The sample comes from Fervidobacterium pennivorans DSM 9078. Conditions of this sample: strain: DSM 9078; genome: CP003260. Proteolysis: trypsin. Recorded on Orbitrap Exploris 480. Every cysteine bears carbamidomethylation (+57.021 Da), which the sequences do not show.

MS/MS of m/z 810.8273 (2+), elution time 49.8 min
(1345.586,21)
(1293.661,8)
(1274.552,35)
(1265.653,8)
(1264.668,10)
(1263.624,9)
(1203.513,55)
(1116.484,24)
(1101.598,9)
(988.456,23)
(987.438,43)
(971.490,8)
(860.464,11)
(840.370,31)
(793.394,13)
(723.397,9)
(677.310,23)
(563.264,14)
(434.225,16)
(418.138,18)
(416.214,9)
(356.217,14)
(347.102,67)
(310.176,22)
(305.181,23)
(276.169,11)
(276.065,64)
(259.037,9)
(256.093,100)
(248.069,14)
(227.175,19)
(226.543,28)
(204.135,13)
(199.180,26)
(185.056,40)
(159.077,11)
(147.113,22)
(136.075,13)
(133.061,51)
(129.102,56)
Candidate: DCAASEFYNEETGK
Confidence: 99%
Mods: only the fixed ones
Mass error: -0.6 ppm
Explained intensity: 57%
Order not fixed by the main ion series: D1-C2
Peak annotations: 129.102 is y1-H2O, 136.075 is immonium Y, 147.113 is y1, 159.077 is int AS, 204.135 is y2, 248.069 is a2, 276.065 is b2, 305.181 is y3, 347.102 is b3, 416.214 is y4-H2O, 418.138 is b4, 434.225 is y4, 563.264 is y5, 677.310 is y6, 840.370 is y7, 987.438 is y8, 1116.484 is y9, 1203.513 is y10, 1274.552 is y11, 1345.586 is y12